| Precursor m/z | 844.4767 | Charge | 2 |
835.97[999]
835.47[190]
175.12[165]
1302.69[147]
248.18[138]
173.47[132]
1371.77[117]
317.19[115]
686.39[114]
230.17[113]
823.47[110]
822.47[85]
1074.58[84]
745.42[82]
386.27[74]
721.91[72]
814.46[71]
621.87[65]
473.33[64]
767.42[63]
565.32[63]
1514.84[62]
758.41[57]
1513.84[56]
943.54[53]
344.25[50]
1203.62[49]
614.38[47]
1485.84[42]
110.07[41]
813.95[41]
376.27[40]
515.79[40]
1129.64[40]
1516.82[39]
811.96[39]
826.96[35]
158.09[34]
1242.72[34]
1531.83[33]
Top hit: [TMT6plex]-RVETVESVLEAAR
Certainty: 99%
Competing matches: -
Molecular formula: C69[13C]4H127N20[15N]O24
Theoretical neutral mass: 1686.9467 Da
Cleavages seen: 10 of 12
Protein: biotin synthase (CTHT_0019570, G0S341)
Residues: 101-113
Protein's organism: Chaetomium thermophilum
Ion assignments: 158.09 is y1-NH3, 175.12 is y1, 230.17 is whole tag, 317.19 is y3, 386.27 is b1, 515.79 is b7++, 565.32 is b8++, 614.38 is b3, 621.87 is b9++, 686.39 is b10++, 721.91 is b11++, 745.42 is y7, 835.47 is prec-H2O++, 835.97 is prec-NH3++, 943.54 is b6, 1074.58 is y10, 1129.64 is b8, 1203.62 is y11, 1242.72 is b9, 1302.69 is y12, 1371.77 is b10, 1485.84 is a12, 1513.84 is b12, 1514.84 is b12 iso1

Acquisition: The sample comes from Thermochaetoides thermophila. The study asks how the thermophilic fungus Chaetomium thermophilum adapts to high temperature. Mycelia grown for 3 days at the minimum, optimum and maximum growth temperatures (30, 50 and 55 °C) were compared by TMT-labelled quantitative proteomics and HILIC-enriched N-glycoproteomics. Conditions of this sample: strain: CGMCC 3.17990; material: mycelium; medium: CCM medium; time: 3 days growth; temperature: 30, 50 and 55 °C mixed in one TMT set; fraction: 18. enzyme=trypsin. Precursors were fragmented using HCD; instrument: Q Exactive Plus.